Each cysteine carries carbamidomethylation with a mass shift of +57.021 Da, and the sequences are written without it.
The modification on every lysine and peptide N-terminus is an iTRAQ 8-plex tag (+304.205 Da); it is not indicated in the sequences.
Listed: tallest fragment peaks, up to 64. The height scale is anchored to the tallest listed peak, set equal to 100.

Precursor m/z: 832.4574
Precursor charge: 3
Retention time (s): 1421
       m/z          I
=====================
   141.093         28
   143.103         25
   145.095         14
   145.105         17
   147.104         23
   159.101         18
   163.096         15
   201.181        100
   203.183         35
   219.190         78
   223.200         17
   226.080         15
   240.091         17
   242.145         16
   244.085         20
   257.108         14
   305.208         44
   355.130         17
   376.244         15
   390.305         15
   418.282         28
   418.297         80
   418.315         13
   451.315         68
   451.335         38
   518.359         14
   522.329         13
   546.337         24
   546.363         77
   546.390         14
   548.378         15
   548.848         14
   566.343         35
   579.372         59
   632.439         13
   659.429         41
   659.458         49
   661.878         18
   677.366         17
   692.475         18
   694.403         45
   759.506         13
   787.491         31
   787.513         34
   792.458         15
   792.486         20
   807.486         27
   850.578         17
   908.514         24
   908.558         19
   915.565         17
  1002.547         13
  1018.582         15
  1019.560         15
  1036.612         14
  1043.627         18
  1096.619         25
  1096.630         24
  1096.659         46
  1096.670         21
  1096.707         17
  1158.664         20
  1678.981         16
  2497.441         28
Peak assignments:
ion	m/z
b1	418.297
b2	546.363
y1	451.315
y3	694.403
b3	659.429
y2	566.343
b4	787.491
y4	807.486
b7	1158.664
b6	1043.627
y3-17	677.366
b5	915.565
a1	390.305
y6-17	1019.560
y6-18	1018.582
a2	518.359
y6	1036.612
a4	759.506
Best hit: LQIQQQDSTIQTLQDK
Assignment confidence: 99%
Runners-up: none
Cleavages seen: 12 of 15
Observed mass: 2494.350 Da

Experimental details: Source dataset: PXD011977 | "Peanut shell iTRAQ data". Origin (species): Arachis hypogaea. Sample details: run type: fraction series; material: shell; extract: high-pH reversed-phase peptide fraction; itraq channels: mixed treatment conditions. Digestion of the proteins employed trypsin. What were the spectra measured on? TripleTOF 5600.